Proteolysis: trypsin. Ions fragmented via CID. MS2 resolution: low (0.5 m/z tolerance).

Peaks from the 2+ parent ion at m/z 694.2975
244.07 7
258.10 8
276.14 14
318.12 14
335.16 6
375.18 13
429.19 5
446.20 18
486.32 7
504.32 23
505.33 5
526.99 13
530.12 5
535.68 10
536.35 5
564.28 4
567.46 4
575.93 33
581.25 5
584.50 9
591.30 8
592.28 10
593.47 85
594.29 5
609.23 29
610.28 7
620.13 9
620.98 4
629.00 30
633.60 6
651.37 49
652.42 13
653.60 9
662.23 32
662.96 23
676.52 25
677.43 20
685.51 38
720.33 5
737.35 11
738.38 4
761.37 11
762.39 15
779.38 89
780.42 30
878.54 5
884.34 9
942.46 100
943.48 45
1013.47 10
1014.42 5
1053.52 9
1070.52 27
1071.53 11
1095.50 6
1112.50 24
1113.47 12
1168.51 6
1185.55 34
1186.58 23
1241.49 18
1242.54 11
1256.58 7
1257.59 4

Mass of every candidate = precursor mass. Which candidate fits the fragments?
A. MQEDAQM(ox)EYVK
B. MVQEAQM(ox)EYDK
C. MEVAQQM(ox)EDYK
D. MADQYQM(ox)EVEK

D, peptide MADQYQM(ox)EVEK.

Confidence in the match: very strong
What each peak is:
mz,ion
942.46,y7
779.38,y6
593.47,y9++
651.37,y5
943.48,y7 isotope
685.51,prec-H2O++
1185.55,y9
629.00,y10++
780.42,y6 isotope
609.23,b5
1070.52,y8
1112.50,b9
1186.58,y9 isotope
504.32,y4
1241.49,b10
446.20,b4
762.39,y6-NH3
318.12,b3
276.14,y2
652.42,y5 isotope
526.99,y8-H2O++
375.18,y3
1113.47,b9 isotope
1242.54,b10 isotope
1071.53,y8 isotope
737.35,b6
761.37,y6-H2O
592.28,b5-NH3
1013.47,b8
535.68,y8++
1053.52,y8-NH3
584.50,y9-H2O++
884.34,b7
258.10,y2-H2O
591.30,b5-H2O
610.28,b5 isotope
1256.58,y10
486.32,y4-H2O
1168.51,y9-NH3
1095.50,b9-NH3
505.33,y4 isotope
429.19,b4-NH3
720.33,b6-NH3
1014.42,b8 isotope
581.25,a5
1257.59,y10 isotope
738.38,b6 isotope